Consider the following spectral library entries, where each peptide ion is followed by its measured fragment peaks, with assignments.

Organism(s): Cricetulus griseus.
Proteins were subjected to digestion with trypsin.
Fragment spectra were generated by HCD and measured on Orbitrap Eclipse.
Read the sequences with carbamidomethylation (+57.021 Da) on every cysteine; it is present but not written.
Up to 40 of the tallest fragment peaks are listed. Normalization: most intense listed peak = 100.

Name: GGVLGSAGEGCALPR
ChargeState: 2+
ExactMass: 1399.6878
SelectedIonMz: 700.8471
masses: [147.113, 155.082, 169.097, 173.092, 173.128, 175.119, 186.124, 201.087, 202.083, 214.118, 226.119, 244.164, 272.172, 299.208, 300.169, 337.152, 354.177, 385.257, 491.243, 507.784, 543.767, 551.297, 592.826, 673.345, 683.314, 691.852, 705.353, 802.393, 859.406, 887.507, 888.503, 930.448, 1014.562, 1017.472, 1056.490, 1074.496, 1086.538, 1101.579, 1113.614, 1187.586]
heights: [14, 7, 7, 12, 20, 16, 7, 8, 7, 43, 14, 17, 27, 7, 7, 10, 7, 10, 7, 14, 10, 9, 20, 26, 8, 9, 10, 10, 63, 16, 38, 31, 18, 30, 8, 100, 8, 17, 9, 12]
label: [null, null, null, null, null, "y1", "a3", null, null, "b3", null, null, "y2", null, null, null, null, "y3", null, null, null, null, null, "y6", null, "precursor-H2O^2", null, "y7", "y8", null, null, "y9", null, "y10", "y11-H2O", "y11", null, null, null, "y12"]
Estimated confidence: high, 99%

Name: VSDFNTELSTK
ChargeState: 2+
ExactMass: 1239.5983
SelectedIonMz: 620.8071
masses: [129.102, 130.086, 136.075, 137.058, 147.113, 159.113, 175.119, 187.107, 223.155, 248.160, 249.123, 249.160, 250.142, 251.150, 277.154, 335.192, 427.246, 434.222, 518.242, 535.269, 603.295, 611.294, 611.795, 653.303, 675.380, 678.362, 792.405, 795.417, 835.405, 836.429, 852.446, 939.471, 940.458, 958.491, 964.446, 965.472, 989.459, 1026.509, 1054.502, 1141.523]
heights: [47, 13, 53, 15, 24, 16, 23, 12, 100, 31, 11, 32, 10, 43, 10, 12, 25, 12, 12, 12, 35, 12, 26, 10, 13, 12, 20, 10, 22, 18, 18, 14, 12, 17, 31, 21, 15, 25, 32, 29]
label: ["y1-H2O", "y1-NH3", null, null, "y1", "a2", null, "b2", null, "y2", null, null, null, null, null, "y3", null, null, null, null, null, null, "precursor-H2O^2", null, null, "y6", "y7", null, null, null, null, "y8", null, null, null, null, null, null, "y9", "y10"]
Estimated confidence: high, 99%